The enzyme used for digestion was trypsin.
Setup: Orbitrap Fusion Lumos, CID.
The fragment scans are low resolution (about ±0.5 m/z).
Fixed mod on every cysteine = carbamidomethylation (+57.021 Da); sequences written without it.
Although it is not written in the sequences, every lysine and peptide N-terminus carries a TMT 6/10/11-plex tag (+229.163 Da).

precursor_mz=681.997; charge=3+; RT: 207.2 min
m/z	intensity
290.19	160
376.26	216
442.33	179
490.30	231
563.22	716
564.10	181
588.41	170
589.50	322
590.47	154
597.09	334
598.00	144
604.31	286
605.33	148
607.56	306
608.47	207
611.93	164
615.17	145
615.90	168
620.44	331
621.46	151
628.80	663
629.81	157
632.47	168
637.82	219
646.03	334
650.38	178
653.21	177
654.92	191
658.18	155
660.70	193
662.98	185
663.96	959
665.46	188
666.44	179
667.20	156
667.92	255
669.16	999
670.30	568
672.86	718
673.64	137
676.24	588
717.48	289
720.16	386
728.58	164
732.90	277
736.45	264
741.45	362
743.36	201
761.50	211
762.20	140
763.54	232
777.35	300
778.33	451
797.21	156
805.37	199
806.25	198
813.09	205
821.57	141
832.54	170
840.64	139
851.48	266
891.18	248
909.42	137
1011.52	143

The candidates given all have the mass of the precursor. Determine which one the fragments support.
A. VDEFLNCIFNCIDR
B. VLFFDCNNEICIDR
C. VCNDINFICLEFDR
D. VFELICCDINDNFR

Answer: B

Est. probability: 0.99
Marked peaks: 290.19 -> y2; 442.33 -> b2; 563.22 -> y4; 564.10 -> y4 13C; 589.50 -> b3; 590.47 -> b3 13C; 597.09 -> y9++; 620.44 -> b8++; 654.92 -> y10++; 728.58 -> y11++; 736.45 -> b4; 741.45 -> b10++; 805.37 -> y6; 821.57 -> b11++; 851.48 -> b5; 1011.52 -> b6